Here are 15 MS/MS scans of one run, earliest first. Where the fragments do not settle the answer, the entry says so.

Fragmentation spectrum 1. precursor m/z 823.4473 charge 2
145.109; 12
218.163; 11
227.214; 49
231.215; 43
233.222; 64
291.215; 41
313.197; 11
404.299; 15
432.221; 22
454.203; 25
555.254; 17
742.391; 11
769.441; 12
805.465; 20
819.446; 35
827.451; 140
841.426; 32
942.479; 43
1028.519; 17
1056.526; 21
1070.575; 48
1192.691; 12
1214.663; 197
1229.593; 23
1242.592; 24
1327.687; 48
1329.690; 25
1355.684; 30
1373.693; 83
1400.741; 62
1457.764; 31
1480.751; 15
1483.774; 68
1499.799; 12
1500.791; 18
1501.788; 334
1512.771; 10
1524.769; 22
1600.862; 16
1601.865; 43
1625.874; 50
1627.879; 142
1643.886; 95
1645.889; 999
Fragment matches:
145.109 cleaved tag
218.163 a1
291.215 y1
404.299 y2
432.221 b3
805.465 y5
841.426 b5
942.479 y6
1028.519 a7
1056.526 b7
1242.592 b8
1327.687 a9
1329.690 y8
1355.684 b9
1400.741 y9
1645.889 parent
Putative peptide: [iTRAQ4plex]-TADK[iTRAQ4plex]DSQWLK[iTRAQ4plex] and a sodium ion in place of a proton (+21.982 Da), position not fixed by the fragments (75%); else other (25%)
Neutral mass: 1644.880 Da

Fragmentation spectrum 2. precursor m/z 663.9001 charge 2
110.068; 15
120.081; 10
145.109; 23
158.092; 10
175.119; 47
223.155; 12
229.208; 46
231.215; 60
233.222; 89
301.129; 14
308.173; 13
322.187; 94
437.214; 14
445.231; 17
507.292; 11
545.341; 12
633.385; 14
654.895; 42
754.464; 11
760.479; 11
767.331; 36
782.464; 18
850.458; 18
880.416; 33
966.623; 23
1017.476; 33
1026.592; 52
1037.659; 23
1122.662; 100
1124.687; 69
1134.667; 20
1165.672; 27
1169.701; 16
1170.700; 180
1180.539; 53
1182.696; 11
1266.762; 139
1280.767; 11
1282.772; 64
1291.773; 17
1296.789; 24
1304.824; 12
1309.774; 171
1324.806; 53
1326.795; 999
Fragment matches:
145.109 cleaved tag
158.092 y1-NH3
175.119 y1
545.341 y5
654.895 parent-H2O^2
754.464 a4
782.464 b4
1134.667 b8-H2O
1326.795 parent
Putative peptide: [iTRAQ4plex]-K[iTRAQ4plex]LTELVASR + a sodium ion in place of a proton (+21.982 Da) (site open) (35%); else other (65%)
Neutral mass: 1325.786 Da

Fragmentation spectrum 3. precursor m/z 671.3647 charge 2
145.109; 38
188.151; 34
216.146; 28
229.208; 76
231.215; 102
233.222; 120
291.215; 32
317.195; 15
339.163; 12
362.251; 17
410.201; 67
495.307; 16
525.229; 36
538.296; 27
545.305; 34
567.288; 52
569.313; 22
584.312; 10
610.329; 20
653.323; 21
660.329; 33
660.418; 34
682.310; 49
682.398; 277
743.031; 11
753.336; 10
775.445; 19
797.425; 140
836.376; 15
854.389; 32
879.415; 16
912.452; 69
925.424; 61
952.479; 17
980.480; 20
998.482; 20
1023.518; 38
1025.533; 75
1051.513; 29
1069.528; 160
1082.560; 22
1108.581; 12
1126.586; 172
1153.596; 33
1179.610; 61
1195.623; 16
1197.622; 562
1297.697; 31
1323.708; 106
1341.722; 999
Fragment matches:
145.109 cleaved tag
188.151 a1
216.146 b1
291.215 y1
317.195 b2
362.251 y2
545.305 b4
660.418 y5
682.310 b5
797.425 y6
912.452 y7
952.479 a8
980.480 b8
1023.518 a9
1025.533 y8
1051.513 b9
1108.581 y9-H2O
1126.586 y9
1341.722 parent
Putative peptide: [iTRAQ4plex]-ATLDDLGQAK[iTRAQ4plex] and a sodium ion in place of a proton (+21.982 Da), position not fixed by the fragments (90%)
Neutral mass: 1340.715 Da

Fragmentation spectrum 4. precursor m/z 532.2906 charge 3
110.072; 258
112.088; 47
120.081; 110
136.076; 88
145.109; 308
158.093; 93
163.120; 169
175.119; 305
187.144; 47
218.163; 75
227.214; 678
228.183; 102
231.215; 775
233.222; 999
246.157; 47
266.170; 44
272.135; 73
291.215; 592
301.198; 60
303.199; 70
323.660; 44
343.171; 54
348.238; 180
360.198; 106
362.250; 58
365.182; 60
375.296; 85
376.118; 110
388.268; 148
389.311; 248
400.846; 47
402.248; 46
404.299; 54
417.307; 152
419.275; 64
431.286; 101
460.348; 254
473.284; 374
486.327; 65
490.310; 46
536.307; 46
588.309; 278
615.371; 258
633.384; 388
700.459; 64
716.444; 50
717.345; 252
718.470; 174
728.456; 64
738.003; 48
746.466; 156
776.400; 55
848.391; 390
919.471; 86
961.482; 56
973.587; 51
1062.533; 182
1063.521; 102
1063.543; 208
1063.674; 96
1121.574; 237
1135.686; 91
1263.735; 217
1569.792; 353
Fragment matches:
112.088 imm. R-NH3
145.109 cleaved tag
158.093 y1-NH3
175.119 y1
272.135 y2-NH3
343.171 y3-NH3
360.198 y3
376.118 int. MED
389.311 a1
417.307 b1
473.284 y4
588.309 y5
615.371 b3-H2O
633.384 b3
717.345 y6
718.470 a4
728.456 b4-H2O
746.466 b4
848.391 y7
961.482 y8
1062.533 y9
1063.543 y9 iso1
1121.574 b7
Putative peptide: [iTRAQ4plex]-K[iTRAQ4plex]N[Deamidated]TIMEDIANR selected as M+1 (90%)
Molecular formula: C61[13C]6H116N18[15N]2O22S | Matched intensity: 41% | Protein match: Cytochrome (cc4, A0A1D3GSQ2) | Neutral mass: 1593.850 Da (M+1 peak) | Stretches of unproven order: A9-N10

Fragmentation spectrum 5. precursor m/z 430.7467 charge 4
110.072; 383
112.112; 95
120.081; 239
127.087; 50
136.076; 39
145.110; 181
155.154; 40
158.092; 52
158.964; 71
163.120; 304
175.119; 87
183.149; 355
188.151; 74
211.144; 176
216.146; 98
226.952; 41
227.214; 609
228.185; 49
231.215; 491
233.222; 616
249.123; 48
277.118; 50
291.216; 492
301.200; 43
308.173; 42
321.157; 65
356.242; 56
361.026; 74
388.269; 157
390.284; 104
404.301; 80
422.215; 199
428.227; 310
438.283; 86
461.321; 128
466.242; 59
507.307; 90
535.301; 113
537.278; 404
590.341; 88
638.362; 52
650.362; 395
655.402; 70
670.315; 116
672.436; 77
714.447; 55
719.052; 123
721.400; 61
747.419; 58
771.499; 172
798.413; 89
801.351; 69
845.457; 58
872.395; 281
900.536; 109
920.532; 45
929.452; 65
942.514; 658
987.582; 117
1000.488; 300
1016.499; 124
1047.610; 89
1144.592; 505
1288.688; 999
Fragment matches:
110.072 imm. H
120.081 imm. F
136.076 imm. Y
145.110 cleaved tag
291.216 y1
301.200 y4^2
308.173 b1
388.269 y2
422.215 b2
507.307 a3
535.301 b3
655.402 y5-NH3
672.436 y5
771.499 y6
900.536 y7
1047.610 y8
Putative peptide: [iTRAQ4plex]-YNIHFEVAGRPK[iTRAQ4plex] selected as M+1 (99%)
Molecular formula: C74[13C]6H123N21[15N]2O19 | Matched intensity: 22% | Neutral mass: 1718.958 Da (M+1 peak) | Stretches of unproven order: G9-R10

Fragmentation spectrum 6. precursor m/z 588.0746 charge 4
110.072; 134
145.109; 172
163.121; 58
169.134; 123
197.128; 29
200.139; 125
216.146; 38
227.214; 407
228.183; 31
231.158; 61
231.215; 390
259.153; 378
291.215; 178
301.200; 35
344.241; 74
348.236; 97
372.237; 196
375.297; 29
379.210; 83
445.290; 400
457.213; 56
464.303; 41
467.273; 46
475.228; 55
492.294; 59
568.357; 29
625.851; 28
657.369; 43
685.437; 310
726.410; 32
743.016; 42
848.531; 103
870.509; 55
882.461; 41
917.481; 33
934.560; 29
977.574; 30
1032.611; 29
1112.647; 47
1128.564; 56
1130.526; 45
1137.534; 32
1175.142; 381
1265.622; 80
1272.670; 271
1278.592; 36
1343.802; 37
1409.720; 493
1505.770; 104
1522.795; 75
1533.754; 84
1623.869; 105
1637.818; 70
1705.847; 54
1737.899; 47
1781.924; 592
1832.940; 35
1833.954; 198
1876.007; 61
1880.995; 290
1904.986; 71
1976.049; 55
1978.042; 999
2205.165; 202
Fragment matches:
110.072 imm. H
145.109 cleaved tag
169.134 int. PV-CO
197.128 int. PV
231.158 a1
259.153 b1
291.215 y1
344.241 a2
348.236 y2
372.237 b2
445.290 y3
568.357 b4
848.531 y5
882.461 y13-H2O^2
1112.647 y7
1175.142 parent^2
1272.670 y8
1409.720 y9
1505.770 y10-NH3
1522.795 y10
1623.869 y11
1781.924 y13
1880.995 y14
1904.986 b14
1978.042 y15
Putative peptide: [iTRAQ4plex]-NIPVGTTIHC[Carbamidomethyl]IEMK[iTRAQ4plex]PGK[iTRAQ4plex], carrying a sodium ion in place of a proton (+21.982 Da) at an undetermined site (90%)
Protein match: Large ribosomal subunit protein uL2 (rplB, Q5F5T0) | Neutral mass: 2348.269 Da

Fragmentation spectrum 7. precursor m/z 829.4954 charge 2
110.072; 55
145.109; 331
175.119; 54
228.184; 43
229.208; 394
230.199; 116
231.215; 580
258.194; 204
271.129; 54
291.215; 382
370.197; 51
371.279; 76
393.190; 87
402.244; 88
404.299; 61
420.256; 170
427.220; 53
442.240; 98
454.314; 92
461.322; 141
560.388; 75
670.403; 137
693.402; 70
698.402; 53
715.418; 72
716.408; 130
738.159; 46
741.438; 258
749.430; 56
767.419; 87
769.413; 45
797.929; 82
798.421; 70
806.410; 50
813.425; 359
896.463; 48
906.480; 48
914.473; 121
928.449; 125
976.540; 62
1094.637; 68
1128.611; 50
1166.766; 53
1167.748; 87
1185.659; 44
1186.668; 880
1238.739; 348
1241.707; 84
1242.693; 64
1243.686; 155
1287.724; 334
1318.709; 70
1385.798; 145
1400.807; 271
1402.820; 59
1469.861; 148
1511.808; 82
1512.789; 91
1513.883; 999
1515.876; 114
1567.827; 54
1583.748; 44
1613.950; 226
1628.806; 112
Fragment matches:
145.109 cleaved tag
230.199 a1
258.194 b1
291.215 y1
371.279 b2
402.244 y2-H2O
420.256 y2
454.314 b3-H2O
767.419 int. PIFK[iTRAQ4plex]D[Cation:Na]
896.463 int. PIFK[iTRAQ4plex]D[Cation:Na]E
976.540 y5
1186.668 y7
1238.739 b8
1287.724 y8
1400.807 y9
Putative peptide: [iTRAQ4plex]-LITPIFK[iTRAQ4plex]DEK[iTRAQ4plex], carrying a sodium ion in place of a proton (+21.982 Da) at an undetermined site (90%)
Protein match: UPF0246 protein NGO_0461 (NGO_0461, Q5F9D8) | Neutral mass: 1656.976 Da

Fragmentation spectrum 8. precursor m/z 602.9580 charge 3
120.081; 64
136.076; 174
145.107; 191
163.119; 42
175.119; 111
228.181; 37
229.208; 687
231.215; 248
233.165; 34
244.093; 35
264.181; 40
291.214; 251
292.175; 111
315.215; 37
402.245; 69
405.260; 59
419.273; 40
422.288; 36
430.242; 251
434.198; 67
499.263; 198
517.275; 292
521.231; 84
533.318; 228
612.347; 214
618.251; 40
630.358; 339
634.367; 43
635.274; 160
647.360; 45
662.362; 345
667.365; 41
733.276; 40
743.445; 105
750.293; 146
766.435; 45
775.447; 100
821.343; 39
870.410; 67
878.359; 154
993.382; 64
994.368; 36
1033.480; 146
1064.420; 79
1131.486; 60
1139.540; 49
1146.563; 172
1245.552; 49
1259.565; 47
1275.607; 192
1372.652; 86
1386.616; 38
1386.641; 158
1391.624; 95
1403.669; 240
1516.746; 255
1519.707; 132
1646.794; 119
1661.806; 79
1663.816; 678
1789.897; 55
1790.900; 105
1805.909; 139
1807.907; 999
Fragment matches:
175.119 y1
244.093 int. AN[Deamidated]G
315.215 b2
402.245 a3
430.242 b3
434.198 y4
499.263 b4-H2O
517.275 b4
521.231 y5
612.347 b5-H2O
618.251 y6-NH3
630.358 b5
635.274 y6
733.276 y7-NH3
743.445 b6
750.293 y7
821.343 y8
878.359 y9
993.382 y10
1064.420 y11
Putative peptide: [iTRAQ4plex]-GLDSLLAN[Deamidated]GADNSSGDR (99%)
Molecular formula: C69[13C]3H119N22[15N]O31 | Matched intensity: 27% | Protein match: Chromosome partitioning protein ParB (NGO_2141, Q5F4Z9) | Neutral mass: 1805.852 Da | Stretches of unproven order: G1-L2, S14-D16

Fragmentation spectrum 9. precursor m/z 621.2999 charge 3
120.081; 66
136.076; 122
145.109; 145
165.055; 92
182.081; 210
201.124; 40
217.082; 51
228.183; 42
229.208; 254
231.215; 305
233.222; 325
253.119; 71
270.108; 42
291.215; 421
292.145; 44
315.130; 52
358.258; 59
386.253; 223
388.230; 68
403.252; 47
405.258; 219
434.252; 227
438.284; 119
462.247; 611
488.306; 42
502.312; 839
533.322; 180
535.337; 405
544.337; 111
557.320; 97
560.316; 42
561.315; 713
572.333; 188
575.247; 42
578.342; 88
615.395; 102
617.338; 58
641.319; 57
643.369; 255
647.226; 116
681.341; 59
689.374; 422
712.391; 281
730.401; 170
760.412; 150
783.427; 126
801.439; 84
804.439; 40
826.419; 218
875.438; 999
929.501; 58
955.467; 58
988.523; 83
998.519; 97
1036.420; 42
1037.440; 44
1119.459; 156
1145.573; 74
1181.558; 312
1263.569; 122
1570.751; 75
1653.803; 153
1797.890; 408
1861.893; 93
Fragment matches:
120.081 imm. F
145.109 cleaved tag
291.215 y1
292.145 b1
438.284 y2
535.337 y3
681.341 b4
689.374 y5-H2O
804.439 y6
955.467 y7
1181.558 y9
1263.569 b10-CH4SO
1570.751 y12
1861.893 parent
Putative peptide: [iTRAQ4plex]-M[Oxidation]FIEPEEPGDPFK[iTRAQ4plex], carrying a sodium ion in place of a proton (+21.982 Da) at an undetermined site (90%)
Protein match: Hybrid peroxiredoxin hyPrx5 (E8M63_09815, A0A1D3ETN3) | Neutral mass: 1860.878 Da

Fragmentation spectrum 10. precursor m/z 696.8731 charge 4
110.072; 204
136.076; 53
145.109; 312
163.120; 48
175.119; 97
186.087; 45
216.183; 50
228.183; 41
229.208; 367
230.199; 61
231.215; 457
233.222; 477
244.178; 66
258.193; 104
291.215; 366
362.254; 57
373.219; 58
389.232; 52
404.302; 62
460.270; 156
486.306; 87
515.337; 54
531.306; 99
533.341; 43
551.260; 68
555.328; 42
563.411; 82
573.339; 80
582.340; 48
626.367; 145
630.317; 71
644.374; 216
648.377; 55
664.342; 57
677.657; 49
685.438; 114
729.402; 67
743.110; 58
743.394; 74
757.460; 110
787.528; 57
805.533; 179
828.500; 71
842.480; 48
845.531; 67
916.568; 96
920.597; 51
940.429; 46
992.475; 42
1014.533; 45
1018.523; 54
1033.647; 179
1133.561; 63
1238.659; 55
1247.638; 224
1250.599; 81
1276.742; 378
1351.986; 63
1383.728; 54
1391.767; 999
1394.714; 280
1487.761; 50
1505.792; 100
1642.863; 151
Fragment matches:
110.072 imm. H
145.109 cleaved tag
291.215 y1
404.302 y2
515.337 b7^2
533.341 y3
648.377 y4
828.500 b5-NH3
845.531 b5
916.568 b6
1247.638 b21^2
Putative peptide: [iTRAQ4plex]-K[iTRAQ4plex]VLESAIANAEHNN[Deamidated]GADIDELK[iTRAQ4plex] (35%); else [iTRAQ4plex]-K[iTRAQ4plex]VLESAIANAEHN[Deamidated]NGADIDELK[iTRAQ4plex] (10%); else [iTRAQ4plex]-K[iTRAQ4plex]VLESAIAN[Deamidated]AEHNNGADIDELK[iTRAQ4plex] (10%); else other (45%)
Neutral mass: 2783.463 Da

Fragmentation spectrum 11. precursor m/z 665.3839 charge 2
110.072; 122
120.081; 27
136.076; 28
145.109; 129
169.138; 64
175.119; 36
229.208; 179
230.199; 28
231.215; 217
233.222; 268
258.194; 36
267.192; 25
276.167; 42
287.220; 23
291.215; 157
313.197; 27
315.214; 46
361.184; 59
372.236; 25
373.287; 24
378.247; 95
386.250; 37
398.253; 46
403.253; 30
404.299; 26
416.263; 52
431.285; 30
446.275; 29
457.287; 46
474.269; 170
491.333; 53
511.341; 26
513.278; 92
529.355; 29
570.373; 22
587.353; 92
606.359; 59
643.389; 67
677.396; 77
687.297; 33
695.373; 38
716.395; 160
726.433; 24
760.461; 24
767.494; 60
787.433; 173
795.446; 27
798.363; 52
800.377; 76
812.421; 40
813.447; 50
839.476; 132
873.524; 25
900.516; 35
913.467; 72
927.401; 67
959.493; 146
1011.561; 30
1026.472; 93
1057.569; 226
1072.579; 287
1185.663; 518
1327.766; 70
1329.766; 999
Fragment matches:
120.081 imm. F
145.109 cleaved tag
230.199 a1
258.194 b1
291.215 y1
513.278 y3
812.421 y6
959.493 y7
1072.579 y8
1329.766 parent
Putative peptide: [iTRAQ4plex]-ILFALDAEK[iTRAQ4plex] + a sodium ion in place of a proton (+21.982 Da) (site open) (40%); else other (60%)
Neutral mass: 1328.753 Da

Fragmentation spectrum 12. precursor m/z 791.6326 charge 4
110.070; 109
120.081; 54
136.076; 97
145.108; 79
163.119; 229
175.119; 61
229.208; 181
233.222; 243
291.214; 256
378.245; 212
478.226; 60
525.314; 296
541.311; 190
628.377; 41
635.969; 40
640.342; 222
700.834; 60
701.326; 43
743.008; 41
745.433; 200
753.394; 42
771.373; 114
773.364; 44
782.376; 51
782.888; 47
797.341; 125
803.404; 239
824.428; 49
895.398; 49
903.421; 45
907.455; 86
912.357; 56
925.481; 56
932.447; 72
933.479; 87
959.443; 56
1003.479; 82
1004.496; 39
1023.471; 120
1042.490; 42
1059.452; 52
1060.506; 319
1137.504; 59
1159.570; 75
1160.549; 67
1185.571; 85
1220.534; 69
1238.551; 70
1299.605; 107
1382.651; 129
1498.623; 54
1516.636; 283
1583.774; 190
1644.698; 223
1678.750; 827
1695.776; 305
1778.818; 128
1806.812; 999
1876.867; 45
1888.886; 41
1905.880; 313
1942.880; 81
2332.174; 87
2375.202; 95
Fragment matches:
136.076 imm. Y
145.108 cleaved tag
291.214 y1
378.245 y2
541.311 y3
903.421 b6
1003.479 b14^2
1160.549 b8
Putative peptide: [iTRAQ4plex]-EVN[Deamidated]QWTQEEMAEK[iTRAQ4plex]LEMSVNGYSK[iTRAQ4plex] (55%); else other (45%)
Neutral mass: 3162.501 Da

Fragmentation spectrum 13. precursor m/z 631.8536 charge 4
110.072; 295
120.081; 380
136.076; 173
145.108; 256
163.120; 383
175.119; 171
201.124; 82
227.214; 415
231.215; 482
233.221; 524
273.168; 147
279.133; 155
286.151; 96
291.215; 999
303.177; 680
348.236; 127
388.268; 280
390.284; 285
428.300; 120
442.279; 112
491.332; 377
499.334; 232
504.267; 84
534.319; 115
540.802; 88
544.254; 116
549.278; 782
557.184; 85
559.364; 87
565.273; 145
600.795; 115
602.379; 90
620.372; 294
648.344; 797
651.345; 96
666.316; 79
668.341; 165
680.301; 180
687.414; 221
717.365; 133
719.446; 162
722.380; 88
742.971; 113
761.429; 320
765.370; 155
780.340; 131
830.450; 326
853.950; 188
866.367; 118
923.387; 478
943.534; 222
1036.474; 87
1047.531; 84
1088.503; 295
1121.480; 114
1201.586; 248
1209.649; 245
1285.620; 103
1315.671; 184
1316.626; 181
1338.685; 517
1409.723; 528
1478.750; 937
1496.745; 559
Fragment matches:
110.072 imm. H
120.081 imm. F
145.108 cleaved tag
273.168 b1
291.215 y1
390.284 y2
491.332 y3
540.802 b8^2
620.372 y4
717.365 b5
719.446 y5
830.450 b6
853.950 b14^2
943.534 b7
1209.649 b9
1338.685 b10
1409.723 b11
1478.750 b12-H2O
1496.745 b12
Putative peptide: [iTRAQ4plex]-QSLFN[Ammonia-loss]LLHEEASPLVVETVK[iTRAQ4plex] (70%); else other (30%)
Neutral mass: 2523.385 Da

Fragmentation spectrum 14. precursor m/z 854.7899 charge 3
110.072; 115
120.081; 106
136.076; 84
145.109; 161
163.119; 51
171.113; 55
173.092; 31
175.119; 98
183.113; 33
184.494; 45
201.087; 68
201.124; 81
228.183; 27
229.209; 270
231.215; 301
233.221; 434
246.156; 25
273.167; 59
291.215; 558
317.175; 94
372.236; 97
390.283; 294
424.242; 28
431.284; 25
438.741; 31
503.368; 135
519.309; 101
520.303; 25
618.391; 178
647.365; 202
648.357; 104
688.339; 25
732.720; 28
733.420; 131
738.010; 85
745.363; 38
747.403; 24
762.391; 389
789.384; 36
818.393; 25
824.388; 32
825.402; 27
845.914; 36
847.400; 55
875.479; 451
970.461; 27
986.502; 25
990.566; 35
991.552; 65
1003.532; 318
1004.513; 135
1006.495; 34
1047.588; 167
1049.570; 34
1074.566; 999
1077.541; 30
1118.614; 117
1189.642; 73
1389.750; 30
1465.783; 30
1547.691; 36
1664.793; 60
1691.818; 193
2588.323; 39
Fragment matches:
120.081 imm. F
145.109 cleaved tag
171.113 int. AV
173.092 int. AE-CO
183.113 int. SL-H2O
201.087 int. AE
201.124 int. SL
273.167 b1
291.215 y1
372.236 b2
390.283 y2
503.368 y3
519.309 b3
618.391 y4
647.365 b4
733.420 y5
745.363 b5-NH3
762.391 b5
875.479 b6
986.502 b7-NH3
990.566 y8
1003.532 b7
1047.588 y9
1074.566 b8
1118.614 y10
1189.642 y11
1389.750 y13
Putative peptide: [iTRAQ4plex]-QVFQN[Deamidated]LQAVAEAAGGSLDDIVK[iTRAQ4plex] (98%)
Molecular formula: C107[13C]6H184N28[15N]2O37 | Matched intensity: 64% | Protein match: Ribonuclease (ridA, A0A1D3FG25) | Neutral mass: 2561.348 Da | Stretches of unproven order: A10-E11, G15-L17

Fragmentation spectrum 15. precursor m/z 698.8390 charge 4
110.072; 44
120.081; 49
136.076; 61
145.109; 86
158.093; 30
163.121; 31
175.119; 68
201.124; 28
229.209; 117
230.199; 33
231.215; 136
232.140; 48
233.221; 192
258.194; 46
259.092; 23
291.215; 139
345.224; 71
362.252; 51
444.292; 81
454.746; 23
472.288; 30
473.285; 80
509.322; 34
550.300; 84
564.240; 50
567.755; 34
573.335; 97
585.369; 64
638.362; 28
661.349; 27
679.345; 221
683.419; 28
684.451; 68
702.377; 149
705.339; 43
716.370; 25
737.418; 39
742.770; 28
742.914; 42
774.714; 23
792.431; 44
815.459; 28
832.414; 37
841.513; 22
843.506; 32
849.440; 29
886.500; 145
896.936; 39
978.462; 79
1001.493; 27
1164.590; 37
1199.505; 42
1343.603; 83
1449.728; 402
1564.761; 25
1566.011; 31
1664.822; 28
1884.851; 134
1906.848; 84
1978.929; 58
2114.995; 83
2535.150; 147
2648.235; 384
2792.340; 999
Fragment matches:
136.076 imm. Y
145.109 cleaved tag
158.093 y1-NH3
175.119 y1
230.199 a1
232.140 y2
258.194 b1
345.224 y3
444.292 y4
550.300 b3
564.240 int. DERY
573.335 y5
679.345 b4
702.377 y6
705.339 y18^3
716.370 y12-H2O^2
792.431 b5
815.459 y7
832.414 y14^2
849.440 b6
886.500 y8
896.936 y15^2
1164.590 y10
1343.603 b10
1449.728 y12
1564.761 y13
1906.848 b14
2535.150 y21
2792.340 parent
Putative peptide: [iTRAQ4plex]-LYEEIGEEVDERYDAIEEVLGR plus a sodium ion in place of a proton (+21.982 Da), site not determined (90%)
Neutral mass: 2791.327 Da

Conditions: The sample material stems from Neisseria gonorrhoeae. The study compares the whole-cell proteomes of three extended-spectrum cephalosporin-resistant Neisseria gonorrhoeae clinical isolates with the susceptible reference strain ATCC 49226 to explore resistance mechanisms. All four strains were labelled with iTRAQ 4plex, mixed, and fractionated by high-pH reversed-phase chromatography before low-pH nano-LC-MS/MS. Recorded for this sample: material: cells; medium: GC agar; time: 20 h growth; extract: whole-cell lysate, tryptic peptides; itraq channels: reference strain ATCC 49226 (114) and three cephalosporin-resistant clinical isolates (115, 116, 117). Peptides were produced with trypsin as the protease. MS instrument: Q Exactive.